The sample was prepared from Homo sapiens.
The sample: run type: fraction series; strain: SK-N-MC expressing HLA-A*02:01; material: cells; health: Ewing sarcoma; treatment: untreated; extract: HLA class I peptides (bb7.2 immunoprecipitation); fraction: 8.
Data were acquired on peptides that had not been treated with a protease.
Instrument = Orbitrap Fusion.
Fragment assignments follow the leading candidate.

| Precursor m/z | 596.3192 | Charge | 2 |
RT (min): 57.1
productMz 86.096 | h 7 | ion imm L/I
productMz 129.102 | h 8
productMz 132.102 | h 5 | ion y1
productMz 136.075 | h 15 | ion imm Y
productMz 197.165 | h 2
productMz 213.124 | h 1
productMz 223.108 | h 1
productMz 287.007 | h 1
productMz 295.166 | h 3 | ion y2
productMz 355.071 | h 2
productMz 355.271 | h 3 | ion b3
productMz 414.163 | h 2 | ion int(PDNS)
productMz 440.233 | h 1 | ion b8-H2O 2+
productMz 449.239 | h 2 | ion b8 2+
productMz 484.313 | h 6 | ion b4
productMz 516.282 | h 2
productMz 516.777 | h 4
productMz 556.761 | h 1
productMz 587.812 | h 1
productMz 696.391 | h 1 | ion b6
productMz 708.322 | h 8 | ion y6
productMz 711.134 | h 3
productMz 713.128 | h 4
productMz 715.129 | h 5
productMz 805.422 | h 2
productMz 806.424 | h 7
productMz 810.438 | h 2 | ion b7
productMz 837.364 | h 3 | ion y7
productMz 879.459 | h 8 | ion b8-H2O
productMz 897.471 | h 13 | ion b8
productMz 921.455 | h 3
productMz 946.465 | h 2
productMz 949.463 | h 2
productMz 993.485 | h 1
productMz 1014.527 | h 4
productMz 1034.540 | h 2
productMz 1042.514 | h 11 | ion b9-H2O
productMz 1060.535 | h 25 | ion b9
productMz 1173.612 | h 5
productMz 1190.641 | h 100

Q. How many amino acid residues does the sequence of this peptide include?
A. 10 amino acid residues.

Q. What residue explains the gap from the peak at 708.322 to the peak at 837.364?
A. The observed gap, 129.042, agrees with the residue mass of glutamate (E), 129.043.

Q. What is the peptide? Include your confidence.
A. KIIEPDNSYI
Match probability: 0.99
Lower-ranked matches: -

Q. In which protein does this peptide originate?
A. Sterile alpha motif domain-containing protein 9 (SAMD9, Q5K651), residues 1110 to 1119.